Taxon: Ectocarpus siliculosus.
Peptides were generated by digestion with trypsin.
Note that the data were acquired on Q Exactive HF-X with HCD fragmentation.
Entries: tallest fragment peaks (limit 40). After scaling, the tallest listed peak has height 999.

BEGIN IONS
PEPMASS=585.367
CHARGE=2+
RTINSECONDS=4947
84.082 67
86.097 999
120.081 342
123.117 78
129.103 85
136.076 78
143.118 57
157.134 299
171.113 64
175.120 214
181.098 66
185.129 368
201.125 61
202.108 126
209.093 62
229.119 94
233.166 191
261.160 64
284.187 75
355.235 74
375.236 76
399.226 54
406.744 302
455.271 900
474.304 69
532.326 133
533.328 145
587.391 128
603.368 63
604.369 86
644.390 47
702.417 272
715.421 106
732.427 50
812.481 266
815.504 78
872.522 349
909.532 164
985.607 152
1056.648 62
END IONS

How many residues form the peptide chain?
11 residues.

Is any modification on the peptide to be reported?
No modification to report.

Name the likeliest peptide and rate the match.
* LALGIDLVSIR (prob. 0.99)

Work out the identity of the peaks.
imm. L/I at 86.097, int(LG-CO) at 143.118, a(2) at 157.134, int(LG) at 171.113, y(1) at 175.120, b(2) at 185.129, int(SI) at 201.125, int(ID) at 229.119, b(4) at 355.235, y(3) at 375.236, int(LGID) at 399.226, y(4) at 474.304, y(5) at 587.391, y(6) at 702.417, y(7) at 815.504, y(8) at 872.522, y(9) at 985.607, y(10) at 1056.648

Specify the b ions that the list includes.
b2 and b4.

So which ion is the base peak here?
The peak at m/z 86.097 comes from imm. L/I, that is, the immonium ion of leucine or isoleucine.

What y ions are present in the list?
y1, y3, y4, y5, y6, y7, y8, y9 and y10.